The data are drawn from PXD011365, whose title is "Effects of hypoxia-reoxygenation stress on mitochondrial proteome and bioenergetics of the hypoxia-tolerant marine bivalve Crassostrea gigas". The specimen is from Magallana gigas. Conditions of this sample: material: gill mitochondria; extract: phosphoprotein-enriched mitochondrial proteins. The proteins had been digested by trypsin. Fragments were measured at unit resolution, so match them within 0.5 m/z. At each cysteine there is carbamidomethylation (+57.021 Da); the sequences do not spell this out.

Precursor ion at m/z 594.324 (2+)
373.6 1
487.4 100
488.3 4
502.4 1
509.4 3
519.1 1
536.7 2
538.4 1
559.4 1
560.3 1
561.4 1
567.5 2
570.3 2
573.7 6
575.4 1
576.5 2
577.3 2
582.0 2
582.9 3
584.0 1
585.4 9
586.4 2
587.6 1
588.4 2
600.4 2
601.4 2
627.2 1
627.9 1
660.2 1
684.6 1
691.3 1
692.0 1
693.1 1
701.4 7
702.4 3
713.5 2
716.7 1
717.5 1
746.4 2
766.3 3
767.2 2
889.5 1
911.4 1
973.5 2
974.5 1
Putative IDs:
1. DVPYLLPNTR (prob. 0.99)
Modified residues: none
Chemical formula: C54H86N14O16
Calculated monoisotopic mass: 1186.6346 Da
Share of listed intensity explained: 65%
Backbone bonds with an ion: 3 of 9
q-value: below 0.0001
Observed mass: 1186.633 Da
Order not shown by the fragments: D1-Y4, P7-R10
Peak labels:
  600.4 y5
  713.5 y6
  701.4 b6
  487.4 y4 or y8(2+)
  585.4 precursor-18(2+)
  702.4 b6+i